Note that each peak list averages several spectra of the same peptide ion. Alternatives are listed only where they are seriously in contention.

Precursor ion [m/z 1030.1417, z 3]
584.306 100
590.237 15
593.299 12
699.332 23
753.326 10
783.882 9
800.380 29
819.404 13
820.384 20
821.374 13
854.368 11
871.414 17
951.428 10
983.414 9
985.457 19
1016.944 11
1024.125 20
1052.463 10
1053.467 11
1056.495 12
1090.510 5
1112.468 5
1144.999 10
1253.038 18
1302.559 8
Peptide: SYLLHYGYQDTLNAFDMANATDPPTNR (90%)
Mods: none | Monoisotopic mass: 3087.4032 Da | Explained intensity: 73% | Bond coverage: 9 of 26 | Residues whose order the peaks leave open: S1-A14, P23-R27
Identified fragments: y5 = 584.306, y6 = 699.332, y7 = 800.380, b14++ = 820.384, y8 = 871.414, b16++ = 951.428, y9 = 985.457, b17++ = 1016.944, precursor-H2O+++ = 1024.125, b18++ = 1052.463, y10 = 1056.495, b20++ = 1144.999, b22++ = 1253.038, y12 = 1302.559

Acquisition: The sample was sourced from Zea mays. The method of fragmentation was CID.